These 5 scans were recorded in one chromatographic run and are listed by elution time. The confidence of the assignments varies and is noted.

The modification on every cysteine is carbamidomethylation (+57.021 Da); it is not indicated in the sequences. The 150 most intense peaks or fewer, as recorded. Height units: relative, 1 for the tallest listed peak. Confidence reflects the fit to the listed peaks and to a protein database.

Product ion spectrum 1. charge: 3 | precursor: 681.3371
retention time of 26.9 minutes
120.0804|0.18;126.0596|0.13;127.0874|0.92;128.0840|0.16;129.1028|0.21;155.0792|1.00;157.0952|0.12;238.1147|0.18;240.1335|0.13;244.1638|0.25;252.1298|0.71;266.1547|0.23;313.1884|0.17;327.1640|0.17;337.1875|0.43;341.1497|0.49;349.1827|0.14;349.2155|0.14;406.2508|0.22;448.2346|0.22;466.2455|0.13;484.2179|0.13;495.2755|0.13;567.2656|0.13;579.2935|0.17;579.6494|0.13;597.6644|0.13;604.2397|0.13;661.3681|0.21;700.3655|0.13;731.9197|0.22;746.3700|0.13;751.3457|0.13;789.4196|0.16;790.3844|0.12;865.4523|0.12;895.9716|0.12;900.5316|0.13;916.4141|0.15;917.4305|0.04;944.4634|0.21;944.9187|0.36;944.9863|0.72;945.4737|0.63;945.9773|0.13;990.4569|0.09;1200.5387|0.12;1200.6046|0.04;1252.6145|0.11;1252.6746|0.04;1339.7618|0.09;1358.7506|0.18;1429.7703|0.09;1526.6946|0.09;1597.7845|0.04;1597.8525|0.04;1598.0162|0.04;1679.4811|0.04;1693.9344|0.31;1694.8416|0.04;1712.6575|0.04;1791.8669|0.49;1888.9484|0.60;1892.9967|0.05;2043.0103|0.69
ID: GPPPPAAPSAPLFSTDKS(+79.97)PK - likely, 80%
Fragment annotation: y2 at 244.1638, y18²⁺ at 944.4634, b2 at 155.0792, b3 at 252.1298, b4 at 349.1827, b13 at 1200.6046, y3-H3PO4 at 313.1884, y3-H3PO4²⁺ at 157.0952, y11-H2O at 1252.6145, y15-NH3²⁺ at 790.3844, a2 at 127.0874, int. PAA at 240.1335, int. AAPS at 327.1640, imm F at 120.0804

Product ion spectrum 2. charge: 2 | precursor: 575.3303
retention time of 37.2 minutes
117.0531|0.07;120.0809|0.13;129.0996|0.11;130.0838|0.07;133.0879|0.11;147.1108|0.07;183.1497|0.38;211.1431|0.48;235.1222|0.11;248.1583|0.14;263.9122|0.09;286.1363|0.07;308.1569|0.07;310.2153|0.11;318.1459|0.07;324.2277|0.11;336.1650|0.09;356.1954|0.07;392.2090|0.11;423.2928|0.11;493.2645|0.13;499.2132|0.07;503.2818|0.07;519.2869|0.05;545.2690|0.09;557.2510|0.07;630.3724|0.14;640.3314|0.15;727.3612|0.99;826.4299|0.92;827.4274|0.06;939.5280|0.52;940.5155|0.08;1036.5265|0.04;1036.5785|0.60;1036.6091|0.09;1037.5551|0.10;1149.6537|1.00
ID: IPLVSFTGSTK - confident, 99%
Fragment annotation: y1 at 147.1108, y2 at 248.1583, y4 at 392.2090, y5 at 493.2645, y6 at 640.3314, y7 at 727.3612, y8 at 826.4299, y9 at 939.5280, y10 at 1036.5785, b2 at 211.1431, b3 at 324.2277, b4 at 423.2928, y1-NH3 at 130.0838, a2 at 183.1497, parent at 1149.6537, imm F at 120.0809, y8 iso1 at 827.4274

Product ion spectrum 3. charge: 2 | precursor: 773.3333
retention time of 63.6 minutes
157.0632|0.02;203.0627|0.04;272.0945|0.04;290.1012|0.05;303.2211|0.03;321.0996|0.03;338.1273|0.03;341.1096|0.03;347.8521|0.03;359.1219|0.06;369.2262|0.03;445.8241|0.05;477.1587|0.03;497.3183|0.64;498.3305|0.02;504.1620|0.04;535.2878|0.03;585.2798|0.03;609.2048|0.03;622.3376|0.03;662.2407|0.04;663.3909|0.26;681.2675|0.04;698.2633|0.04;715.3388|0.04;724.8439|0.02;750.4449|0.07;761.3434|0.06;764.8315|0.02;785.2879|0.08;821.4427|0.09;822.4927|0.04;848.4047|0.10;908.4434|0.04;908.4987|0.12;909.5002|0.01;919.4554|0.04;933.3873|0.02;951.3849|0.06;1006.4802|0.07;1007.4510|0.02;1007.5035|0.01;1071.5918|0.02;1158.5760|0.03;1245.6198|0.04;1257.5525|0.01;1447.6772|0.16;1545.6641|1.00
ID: SDSSYSASPS(+79.97)PPRK - confident, 98%
Fragment annotation: y4 at 497.3183, y7 at 848.4047, y8 at 919.4554, y9 at 1006.4802, y10²⁺ at 585.2798, b2 at 203.0627, b3 at 290.1012, b7 at 698.2633, b8 at 785.2879, y6-H3PO4 at 663.3909, y9-H3PO4 at 908.4987, y11-H3PO4 at 1158.5760, y12-H3PO4 at 1245.6198, b4-H2O at 359.1219, b6-H2O at 609.2048, b10-H3PO4 at 951.3849, parent-NH3²⁺ at 764.8315, parent at 1545.6641, y9-H3PO4 iso1 at 909.5002

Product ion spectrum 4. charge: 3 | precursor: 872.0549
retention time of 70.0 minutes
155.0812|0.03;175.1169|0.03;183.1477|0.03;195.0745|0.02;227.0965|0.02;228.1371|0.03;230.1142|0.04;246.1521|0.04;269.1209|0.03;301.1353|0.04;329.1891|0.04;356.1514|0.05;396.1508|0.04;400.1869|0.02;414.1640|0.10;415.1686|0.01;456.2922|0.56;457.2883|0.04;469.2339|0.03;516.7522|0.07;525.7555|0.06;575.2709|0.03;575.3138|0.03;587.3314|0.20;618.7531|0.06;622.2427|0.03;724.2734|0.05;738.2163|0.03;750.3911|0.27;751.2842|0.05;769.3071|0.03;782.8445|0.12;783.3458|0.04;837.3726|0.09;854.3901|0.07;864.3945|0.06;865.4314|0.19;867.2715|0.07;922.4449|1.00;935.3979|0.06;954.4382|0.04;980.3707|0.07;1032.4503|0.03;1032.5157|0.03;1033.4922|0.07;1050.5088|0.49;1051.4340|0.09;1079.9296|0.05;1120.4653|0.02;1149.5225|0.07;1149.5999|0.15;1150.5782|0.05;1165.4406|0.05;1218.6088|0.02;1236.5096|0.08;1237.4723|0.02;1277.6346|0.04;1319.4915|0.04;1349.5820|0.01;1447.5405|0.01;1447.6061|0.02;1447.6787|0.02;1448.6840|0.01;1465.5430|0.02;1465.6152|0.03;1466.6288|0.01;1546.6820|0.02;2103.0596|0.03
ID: AGDST(+79.97)PEELANATQVQGDYMPIAR - likely, 65% / AGDS(+79.97)TPEELANATQVQGDYMPIAR - unlikely, 35%
Fragment annotation (first sequence): y1 at 175.1169, y2 at 246.1521, y4 at 456.2922, y5 at 587.3314, y6 at 750.3911, y7 at 865.4314, y8 at 922.4449, y9 at 1050.5088, y9²⁺ at 525.7555, y11 at 1277.6346, y19 at 2103.0596, b8 at 867.2715, b9 at 980.3707, b11 at 1165.4406, y9-NH3 at 1033.4922, y9-H2O²⁺ at 516.7522, b5-H3PO4 at 414.1640, b8-H3PO4 at 769.3071, b13-H2O at 1319.4915, int. TQ at 230.1142, b5-H3PO4 iso1 at 415.1686

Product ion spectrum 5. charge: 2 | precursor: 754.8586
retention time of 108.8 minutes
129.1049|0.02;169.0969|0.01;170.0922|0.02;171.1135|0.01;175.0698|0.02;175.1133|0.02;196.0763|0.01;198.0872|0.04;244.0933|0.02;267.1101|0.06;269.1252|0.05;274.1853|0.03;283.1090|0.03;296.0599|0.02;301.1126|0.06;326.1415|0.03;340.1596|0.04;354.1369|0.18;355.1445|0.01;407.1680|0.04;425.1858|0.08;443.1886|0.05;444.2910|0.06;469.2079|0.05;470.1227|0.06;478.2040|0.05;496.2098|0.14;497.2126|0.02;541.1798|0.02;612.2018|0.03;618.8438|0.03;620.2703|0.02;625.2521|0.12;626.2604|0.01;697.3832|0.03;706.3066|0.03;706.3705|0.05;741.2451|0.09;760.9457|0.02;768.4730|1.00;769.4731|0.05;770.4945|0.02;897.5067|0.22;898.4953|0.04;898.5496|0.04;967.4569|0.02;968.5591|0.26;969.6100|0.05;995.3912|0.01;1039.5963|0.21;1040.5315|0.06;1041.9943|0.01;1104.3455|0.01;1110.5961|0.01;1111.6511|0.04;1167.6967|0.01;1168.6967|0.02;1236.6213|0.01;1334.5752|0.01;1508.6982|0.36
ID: SSS(+79.97)GAAAEPQVAVVR - probable, 90%
Fragment annotation: y2 at 274.1853, y4 at 444.2910, y7 at 768.4730, y8 at 897.5067, y9 at 968.5591, y10 at 1039.5963, b2 at 175.0698, b5 at 470.1227, b7 at 612.2018, b8 at 741.2451, b14 at 1334.5752, y13-H3PO4²⁺ at 618.8438, b3-H3PO4 at 244.0933, b4-H3PO4 at 301.1126, b6-H3PO4 at 443.1886, b11-H3PO4 at 967.4569, b14-H3PO4 at 1236.6213, parent at 1508.6982, int. VA at 171.1135, y7 iso1 at 769.4731

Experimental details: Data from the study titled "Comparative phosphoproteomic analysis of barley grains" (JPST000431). The study asks how abscisic acid signalling through protein phosphorylation changes during after-ripening, when barley seed dormancy is lost. Phosphoproteomes of embryos from barley grains were compared. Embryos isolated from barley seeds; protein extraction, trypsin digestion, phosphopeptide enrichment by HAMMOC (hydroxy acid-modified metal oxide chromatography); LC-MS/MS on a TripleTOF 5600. Sample conditions: organism: Hordeum vulgare; material: seed embryo; extract: phosphopeptide enrichment (HAMMOC). The protease used was trypsin. MS/MS acquired on TripleTOF 5600.